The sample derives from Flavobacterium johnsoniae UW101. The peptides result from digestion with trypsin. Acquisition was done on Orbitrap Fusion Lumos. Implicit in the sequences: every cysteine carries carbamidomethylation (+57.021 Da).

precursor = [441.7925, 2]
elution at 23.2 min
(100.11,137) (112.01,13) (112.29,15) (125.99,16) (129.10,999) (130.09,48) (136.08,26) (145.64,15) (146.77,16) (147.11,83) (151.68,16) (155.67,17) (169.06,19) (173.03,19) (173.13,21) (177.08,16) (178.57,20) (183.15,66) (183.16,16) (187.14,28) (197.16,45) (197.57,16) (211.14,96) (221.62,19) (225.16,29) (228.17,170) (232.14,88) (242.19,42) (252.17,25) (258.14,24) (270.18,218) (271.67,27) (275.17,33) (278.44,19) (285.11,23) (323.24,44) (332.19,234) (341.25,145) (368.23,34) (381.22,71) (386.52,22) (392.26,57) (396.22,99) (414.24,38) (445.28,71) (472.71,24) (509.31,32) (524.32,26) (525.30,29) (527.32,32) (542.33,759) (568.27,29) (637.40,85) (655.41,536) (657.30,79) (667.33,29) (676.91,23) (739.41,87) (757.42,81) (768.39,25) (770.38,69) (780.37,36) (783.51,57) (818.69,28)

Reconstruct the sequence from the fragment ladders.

Precursor record: m/z 441.7925 | charge 2+ | neutral mass 881.570 Da.

y-ion series, C-terminus onward, starting at 19.018 (water plus a proton):
y1 147.11: +128.09 = K
y2 275.17: +128.06 = Q
y3 332.19: +57.02 = G
y4 445.28: +113.09 = L/I
y5 542.33: +97.05 = P
y6 655.41: +113.08 = L/I
y7 783.51: +128.10 = K
Last y -> MH+ (whole peptide): 99.07 = V

The b series is read from the N-terminus and starts from a proton (1.007):
b2 228.17: +227.16 = perhaps K + V (order unknown)
b3 341.25: +113.08 = L/I

VKLPIGQK, calculated mass 881.570 Da, is the peptide that was matched. The masses do not tell L from I, so that choice is not read from the ladders.

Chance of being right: 0.99
Assignments: 147.11 = y1; 275.17 = y2; 332.19 = y3; 445.28 = y4; 542.33 = y5; 271.67 = y5^2+; 655.41 = y6; 783.51 = y7; 392.26 = y7^2+; 228.17 = b2; 341.25 = b3; 129.10 = y1-18; 130.09 = y1-17; 258.14 = y2-17; 525.30 = y5-17; 211.14 = b2-17; 323.24 = b3-18; 242.19 = internal KL; 396.22 = internal PIGQ